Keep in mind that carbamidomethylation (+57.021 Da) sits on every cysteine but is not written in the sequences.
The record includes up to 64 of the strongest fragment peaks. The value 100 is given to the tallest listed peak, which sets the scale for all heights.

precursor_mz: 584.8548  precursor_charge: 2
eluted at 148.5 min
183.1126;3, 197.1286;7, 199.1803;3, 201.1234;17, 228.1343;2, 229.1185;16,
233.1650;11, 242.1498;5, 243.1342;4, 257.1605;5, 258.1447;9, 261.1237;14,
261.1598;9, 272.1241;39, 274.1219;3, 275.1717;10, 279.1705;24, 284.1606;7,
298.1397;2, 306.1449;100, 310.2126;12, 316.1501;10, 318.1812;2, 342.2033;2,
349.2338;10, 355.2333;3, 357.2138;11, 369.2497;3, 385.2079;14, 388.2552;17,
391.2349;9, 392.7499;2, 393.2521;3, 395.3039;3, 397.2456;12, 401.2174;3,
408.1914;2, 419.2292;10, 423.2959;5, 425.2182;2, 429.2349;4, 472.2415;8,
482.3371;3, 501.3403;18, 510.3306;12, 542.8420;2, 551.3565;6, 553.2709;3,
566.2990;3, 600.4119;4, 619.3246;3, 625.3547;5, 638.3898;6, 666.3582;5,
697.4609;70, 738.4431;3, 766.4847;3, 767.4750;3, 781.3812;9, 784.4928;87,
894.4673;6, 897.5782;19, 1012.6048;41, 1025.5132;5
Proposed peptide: [+43.0058]-IDISPVLLQK
Reliability: high
PTMs: carbamylation on the N-terminus
Chemical formula: C53H93N13O16
Monoisotopic mass: 1167.6863 Da
From protein: Double-strand break repair protein MRE11 (MRE11, P49959)
Position in protein: 162-171
Taxon: Homo sapiens
Observed mass: 1167.695 Da
Residues whose order the peaks leave open: Q9-K10
Peak identities:
183.1126;3 = int IS-18, 197.1286;7 = int PV, 199.1803;3 = unknown, 201.1234;17 = int IS, 228.1343;2 = unknown, 229.1185;16 = int DI,
233.1650;11 = unknown, 242.1498;5 = int LQ, 243.1342;4 = unknown, 257.1605;5 = y_2-18, 258.1447;9 = y_2-17, 261.1237;14 = unknown,
261.1598;9 = unknown, 272.1241;39 = b_2, 274.1219;3 = unknown, 275.1717;10 = y_2, 279.1705;24 = unknown, 284.1606;7 = int SPV,
298.1397;2 = int DIS-18, 306.1449;100 = unknown, 310.2126;12 = int PVL, 316.1501;10 = int DIS, 318.1812;2 = unknown, 342.2033;2 = unknown,
349.2338;10 = y_6^2, 355.2333;3 = int LLQ, 357.2138;11 = a_3, 369.2497;3 = unknown, 385.2079;14 = b_3, 388.2552;17 = y_3,
391.2349;9 = unknown, 392.7499;2 = y_7^2, 393.2521;3 = unknown, 395.3039;3 = unknown, 397.2456;12 = int ISPV, 401.2174;3 = unknown,
408.1914;2 = unknown, 419.2292;10 = unknown, 423.2959;5 = int PVLL, 425.2182;2 = unknown, 429.2349;4 = unknown, 472.2415;8 = b_4,
482.3371;3 = unknown, 501.3403;18 = y_4, 510.3306;12 = unknown, 542.8420;2 = unknown, 551.3565;6 = int PVLLQ, 553.2709;3 = unknown,
566.2990;3 = unknown, 600.4119;4 = y_5, 619.3246;3 = unknown, 625.3547;5 = unknown, 638.3898;6 = unknown, 666.3582;5 = unknown,
697.4609;70 = y_6, 738.4431;3 = unknown, 766.4847;3 = y_7-18, 767.4750;3 = unknown, 781.3812;9 = unknown, 784.4928;87 = y_7,
894.4673;6 = unknown, 897.5782;19 = y_8, 1012.6048;41 = y_9, 1025.5132;5 = unknown

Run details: Organism of origin: Homo sapiens. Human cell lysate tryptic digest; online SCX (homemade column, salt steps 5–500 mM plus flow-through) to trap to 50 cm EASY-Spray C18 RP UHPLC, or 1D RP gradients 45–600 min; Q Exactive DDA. Enzyme used for proteolysis: trypsin. Peptides were fragmented with HCD.